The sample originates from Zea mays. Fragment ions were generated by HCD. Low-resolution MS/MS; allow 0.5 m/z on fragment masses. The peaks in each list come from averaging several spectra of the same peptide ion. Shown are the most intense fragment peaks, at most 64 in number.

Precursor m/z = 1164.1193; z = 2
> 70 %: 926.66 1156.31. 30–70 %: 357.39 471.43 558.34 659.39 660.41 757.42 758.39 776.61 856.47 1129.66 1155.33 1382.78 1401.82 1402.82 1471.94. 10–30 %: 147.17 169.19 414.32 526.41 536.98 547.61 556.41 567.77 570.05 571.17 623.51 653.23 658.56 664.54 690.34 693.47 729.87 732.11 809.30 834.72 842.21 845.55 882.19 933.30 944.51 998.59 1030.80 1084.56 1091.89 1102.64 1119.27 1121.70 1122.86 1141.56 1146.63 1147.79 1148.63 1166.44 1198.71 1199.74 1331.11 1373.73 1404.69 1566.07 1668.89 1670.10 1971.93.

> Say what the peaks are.
y1 at 147.17, y3 at 357.39, y4 at 414.32, y5 at 471.43, y6 at 558.34, a7 at 658.56, y7 at 659.39, b8 at 757.42, y8 at 758.39, b9 at 856.47, y10 at 926.66, b11 at 1030.80, y12 at 1084.56, b12 at 1129.66, precursor-H2O^2+ at 1155.33, y13 at 1198.71, y13 iso1 at 1199.74, a15 at 1373.73, b15 at 1401.82, b15 iso1 at 1402.82, y16 at 1471.94, b18 at 1668.89

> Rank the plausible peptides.
1. RAASTQAAVSSVNSAPAVTSGGPLK, 0.99

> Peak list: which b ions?
b8, b9, b11, b12, b15 and b18.

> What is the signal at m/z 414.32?
The m/z 414.32 peak is y4, meaning the last 4 residues (GPLK), charge 1+.